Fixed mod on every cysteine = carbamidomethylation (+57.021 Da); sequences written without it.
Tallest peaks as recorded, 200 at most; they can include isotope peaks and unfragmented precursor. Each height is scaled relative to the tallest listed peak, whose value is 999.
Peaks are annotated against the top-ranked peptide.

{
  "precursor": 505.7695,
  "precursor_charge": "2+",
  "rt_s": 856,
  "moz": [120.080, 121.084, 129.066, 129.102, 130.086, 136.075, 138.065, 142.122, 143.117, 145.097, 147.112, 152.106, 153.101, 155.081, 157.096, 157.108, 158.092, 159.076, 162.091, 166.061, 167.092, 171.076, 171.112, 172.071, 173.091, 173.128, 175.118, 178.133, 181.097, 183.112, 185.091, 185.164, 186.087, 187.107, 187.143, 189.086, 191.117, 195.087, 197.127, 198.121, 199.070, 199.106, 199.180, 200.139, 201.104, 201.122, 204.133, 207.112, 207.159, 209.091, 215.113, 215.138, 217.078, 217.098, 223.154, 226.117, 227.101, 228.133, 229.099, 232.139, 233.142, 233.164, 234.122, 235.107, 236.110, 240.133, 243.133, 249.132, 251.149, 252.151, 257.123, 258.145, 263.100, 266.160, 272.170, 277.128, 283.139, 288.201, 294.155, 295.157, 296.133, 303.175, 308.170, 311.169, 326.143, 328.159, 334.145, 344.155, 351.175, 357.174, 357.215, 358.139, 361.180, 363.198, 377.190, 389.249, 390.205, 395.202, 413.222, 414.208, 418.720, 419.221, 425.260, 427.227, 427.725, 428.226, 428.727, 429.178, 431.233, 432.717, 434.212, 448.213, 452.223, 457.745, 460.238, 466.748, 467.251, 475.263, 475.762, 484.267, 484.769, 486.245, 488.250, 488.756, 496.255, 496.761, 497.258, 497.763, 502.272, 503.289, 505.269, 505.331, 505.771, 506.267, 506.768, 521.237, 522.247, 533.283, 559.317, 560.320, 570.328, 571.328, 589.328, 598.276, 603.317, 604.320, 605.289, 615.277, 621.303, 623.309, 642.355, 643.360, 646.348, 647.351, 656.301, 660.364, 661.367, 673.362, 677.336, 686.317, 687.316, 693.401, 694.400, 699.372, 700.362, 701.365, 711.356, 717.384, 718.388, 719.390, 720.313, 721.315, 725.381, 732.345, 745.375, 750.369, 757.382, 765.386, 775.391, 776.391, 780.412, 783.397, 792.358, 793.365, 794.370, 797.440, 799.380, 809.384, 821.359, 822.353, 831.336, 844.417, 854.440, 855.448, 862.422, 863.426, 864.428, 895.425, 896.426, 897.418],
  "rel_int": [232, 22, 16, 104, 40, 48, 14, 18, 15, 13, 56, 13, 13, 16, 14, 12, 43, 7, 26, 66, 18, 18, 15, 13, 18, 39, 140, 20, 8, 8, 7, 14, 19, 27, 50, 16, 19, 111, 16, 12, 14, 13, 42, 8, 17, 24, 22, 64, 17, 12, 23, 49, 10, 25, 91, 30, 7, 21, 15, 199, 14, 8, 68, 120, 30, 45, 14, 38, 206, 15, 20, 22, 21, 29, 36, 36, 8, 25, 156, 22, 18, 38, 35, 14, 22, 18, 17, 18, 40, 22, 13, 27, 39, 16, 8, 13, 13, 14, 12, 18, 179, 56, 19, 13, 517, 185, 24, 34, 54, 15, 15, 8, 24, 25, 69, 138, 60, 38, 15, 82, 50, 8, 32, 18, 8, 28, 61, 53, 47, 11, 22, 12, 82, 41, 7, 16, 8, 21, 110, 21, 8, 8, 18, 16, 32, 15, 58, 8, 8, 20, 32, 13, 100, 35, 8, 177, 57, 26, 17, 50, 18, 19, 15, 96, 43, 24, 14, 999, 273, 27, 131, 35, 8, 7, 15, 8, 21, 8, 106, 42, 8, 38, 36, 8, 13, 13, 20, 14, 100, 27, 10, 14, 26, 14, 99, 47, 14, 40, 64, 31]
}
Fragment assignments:
175.118: y1+
232.139: y2+
361.180: y3+
559.317: y5+
660.364: y6+
717.384: y7+
854.440: y8+
427.725: y8++
157.096: b1+
294.155: b2+
351.175: b3+
452.223: b4+
390.205: b7++
157.108: y1-H2O+
158.092: y1-NH3+
215.113: y2-NH3+
344.155: y3-NH3+
642.355: y6-H2O+
699.372: y7-H2O+
700.362: y7-NH3+
434.212: b4-H2O+
533.283: b5-H2O+
129.102: a1+
266.160: a2+
496.761: parent-H2O++
497.258: parent-NH3++
505.771: parent++
159.076: int. GT
167.092: int. HG-CO
173.128: int. TV-CO
183.112: int. TV-H2O
195.087: int. HG
201.122: int. TV
240.133: int. GTV-H2O
258.145: int. GTV
296.133: int. HGT
395.202: int. HGTV
233.142: y2+ isotope
295.157: b2+ isotope
428.226: y8++ isotope
428.727: y8++ 2nd isotope
497.763: parent-NH3++ isotope
560.320: y5+ isotope
643.360: y6-H2O+ isotope
661.367: y6+ isotope
701.365: y7-NH3+ isotope
718.388: y7+ isotope
719.390: y7+ 2nd isotope
855.448: y8+ isotope
Call: (+43.01)-LHGTVVEGR, 99%
Formula: C42H71N15O14; Monoisotopic mass: 1009.5305 Da; Precursor neutral mass: 1009.524 Da; Order not shown by the fragments: none

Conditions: Biological source: Homo sapiens. Experimental condition: run type: fraction series; strain: HEK293; material: cells; dose: 1 mg peptide; fraction: 03. Digestion enzyme: trypsin. The fragmentation method was HCD.